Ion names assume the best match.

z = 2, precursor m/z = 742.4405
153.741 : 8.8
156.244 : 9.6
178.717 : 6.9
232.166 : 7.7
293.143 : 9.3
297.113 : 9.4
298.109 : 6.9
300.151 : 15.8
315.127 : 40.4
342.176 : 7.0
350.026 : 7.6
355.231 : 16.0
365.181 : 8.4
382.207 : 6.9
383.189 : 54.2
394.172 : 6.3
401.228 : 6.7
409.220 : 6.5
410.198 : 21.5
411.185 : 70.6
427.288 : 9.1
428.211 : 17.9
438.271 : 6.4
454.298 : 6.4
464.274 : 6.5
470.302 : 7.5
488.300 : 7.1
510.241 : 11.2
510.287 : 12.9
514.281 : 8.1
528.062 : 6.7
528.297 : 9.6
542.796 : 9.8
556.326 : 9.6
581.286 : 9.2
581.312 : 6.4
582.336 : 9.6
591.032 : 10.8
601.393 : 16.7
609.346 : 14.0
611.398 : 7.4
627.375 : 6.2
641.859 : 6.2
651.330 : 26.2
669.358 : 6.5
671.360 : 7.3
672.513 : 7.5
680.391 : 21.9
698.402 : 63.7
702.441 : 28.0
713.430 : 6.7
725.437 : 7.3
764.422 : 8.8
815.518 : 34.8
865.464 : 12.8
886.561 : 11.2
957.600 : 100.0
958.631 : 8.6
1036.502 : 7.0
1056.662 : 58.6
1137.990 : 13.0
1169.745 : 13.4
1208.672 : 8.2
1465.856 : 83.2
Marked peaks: 488.300 y4; 601.393 y5 +L; 702.441 y6 +T; 815.518 y7 +L; 886.561 y8 +A; 957.600 y9 +A; 1056.662 y10 +V; 1169.745 y11 +I; 315.127 b3 +QAD; 428.211 b4 +I; 669.358 b7 +VAA; 470.302 y4-H2O; 298.109 b3-NH3; 410.198 b4-H2O; 411.185 b4-NH3; 581.286 b6-NH3; 764.422 b8-H2O; 865.464 b9-H2O; 355.231 int(IVAA)
Candidate: QADIVAALTLEVLK
ID confidence: near certain, 99%
Lower-ranked matches: none in contention
Formula: C67H118N16O21
Calculated monoisotopic mass: 1482.8657 Da
Bonds covered: 8 of 13
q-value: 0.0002
Measured neutral mass: 1482.866 Da
Order taken from the database: Q1-D3, E11-K14

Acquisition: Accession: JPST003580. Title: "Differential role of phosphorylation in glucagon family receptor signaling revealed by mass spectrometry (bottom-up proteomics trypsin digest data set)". The sample is from Homo sapiens. Conditions of this sample: strain: FreeStyle 293-F; material: cells; treatment: vehicle (DMSO); time: 10 min. Enzyme used for proteolysis: trypsin.